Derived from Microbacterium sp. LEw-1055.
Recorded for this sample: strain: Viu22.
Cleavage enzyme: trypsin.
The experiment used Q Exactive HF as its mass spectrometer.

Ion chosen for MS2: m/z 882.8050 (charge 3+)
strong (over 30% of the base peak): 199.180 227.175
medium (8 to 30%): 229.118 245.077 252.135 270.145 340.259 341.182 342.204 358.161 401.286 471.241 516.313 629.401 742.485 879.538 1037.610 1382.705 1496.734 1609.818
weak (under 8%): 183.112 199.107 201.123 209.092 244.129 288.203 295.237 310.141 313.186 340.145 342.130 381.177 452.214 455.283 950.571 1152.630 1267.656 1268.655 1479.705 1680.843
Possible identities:
  LLILDEPTAALNDDDSAHLLDLIR (confidence 99%)
Modified residues: none; Molecular formula: C116H192N30O40; Monoisotopic mass: 2645.3912 Da; Precursor error: +0.7 ppm; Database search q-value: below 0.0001; Precursor neutral mass: 2645.393 Da; Stretches of unproven order: L4-A9, A10-L11, I23-R24
Fragment assignments: 199.107 internal-PT, 199.180 a(2), 201.123 internal-LD-CO, 227.175 b(2), 229.118 internal-LD, 244.129 internal-TAA, 245.077 internal-DE, 252.135 internal-PTA-H2O, 270.145 internal-PTA, 288.203 y(2), 340.259 b(3), 341.182 internal-PTAA, 342.130 internal-DEP, 342.204 internal-ILD, 358.161 internal-LDE, 401.286 y(3), 455.283 internal-LILD, 516.313 y(4), 629.401 y(5), 742.485 y(6), 879.538 y(7), 950.571 y(8), 1037.610 y(9), 1152.630 y(10), 1267.656 y(11), 1268.655 y(11) 13C, 1382.705 y(12), 1479.705 y(13)-NH3, 1496.734 y(13), 1609.818 b(15), 1680.843 y(15)